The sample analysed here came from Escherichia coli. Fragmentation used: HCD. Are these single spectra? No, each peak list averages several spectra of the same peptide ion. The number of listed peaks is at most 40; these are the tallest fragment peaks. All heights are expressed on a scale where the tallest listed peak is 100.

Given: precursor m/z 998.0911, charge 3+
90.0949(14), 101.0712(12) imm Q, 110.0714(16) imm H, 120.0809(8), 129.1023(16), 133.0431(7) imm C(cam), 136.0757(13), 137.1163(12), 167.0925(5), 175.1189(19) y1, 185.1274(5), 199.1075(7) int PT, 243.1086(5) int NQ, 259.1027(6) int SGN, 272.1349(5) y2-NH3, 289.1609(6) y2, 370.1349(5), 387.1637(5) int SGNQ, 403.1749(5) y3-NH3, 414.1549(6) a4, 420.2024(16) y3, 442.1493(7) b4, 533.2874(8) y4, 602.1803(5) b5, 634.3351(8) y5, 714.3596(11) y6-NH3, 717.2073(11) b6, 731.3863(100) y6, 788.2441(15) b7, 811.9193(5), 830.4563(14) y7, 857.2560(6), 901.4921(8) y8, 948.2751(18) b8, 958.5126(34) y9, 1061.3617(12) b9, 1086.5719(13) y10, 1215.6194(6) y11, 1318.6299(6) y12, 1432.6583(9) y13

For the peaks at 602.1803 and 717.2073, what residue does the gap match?
The separation is 115.0270, consistent with aspartate (D) at residue mass 115.0269.

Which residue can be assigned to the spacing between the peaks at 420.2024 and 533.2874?
The gap equals 113.0850 and corresponds to leucine or isoleucine (L/I), which has a residue mass of 113.0841.

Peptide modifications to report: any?
Yes. Present: carbamidomethylation on C2, carbamidomethylation on C5 and carbamidomethylation on C8.

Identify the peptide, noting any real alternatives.
SC[+57.0215]GHC[+57.0215]DAC[+57.0215]ISGNQINCEQGAVPTIMNR
Confidence in the match: 99%

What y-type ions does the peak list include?
y1, y2, y3, y4, y5, y6, y7, y8, y9, y10, y11, y12 and y13.